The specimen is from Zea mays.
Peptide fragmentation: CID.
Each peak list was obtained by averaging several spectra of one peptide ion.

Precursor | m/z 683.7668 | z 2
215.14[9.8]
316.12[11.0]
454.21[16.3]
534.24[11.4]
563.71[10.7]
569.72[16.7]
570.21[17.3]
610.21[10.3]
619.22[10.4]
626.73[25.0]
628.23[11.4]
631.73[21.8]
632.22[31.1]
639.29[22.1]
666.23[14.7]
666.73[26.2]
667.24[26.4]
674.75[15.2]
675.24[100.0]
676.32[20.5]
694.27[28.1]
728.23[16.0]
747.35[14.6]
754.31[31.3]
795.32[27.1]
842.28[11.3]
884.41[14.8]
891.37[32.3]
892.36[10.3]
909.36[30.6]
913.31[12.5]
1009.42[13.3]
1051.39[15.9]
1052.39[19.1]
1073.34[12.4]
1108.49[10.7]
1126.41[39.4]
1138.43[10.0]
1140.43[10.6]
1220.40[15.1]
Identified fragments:
316.12 → b3
454.21 → y3
569.72 → y9^2
570.21 → y9^2 13C
626.73 → y10^2
639.29 → y5
674.75 → p-18^2
675.24 → p-17^2
728.23 → b6
754.31 → y6
842.28 → b7
891.37 → y7
892.36 → y7 13C
913.31 → b8
1051.39 → y8
1052.39 → y8 13C
1073.34 → b9
1138.43 → y9
1220.40 → b10
Best candidate: NNSC[Carbamidomethyl]HDNAC[Carbamidomethyl]FK
ID confidence: high
Other candidates: nothing close
Modifications: carbamidomethylation on C4 and carbamidomethylation on C9
Residues the ladder does not order: none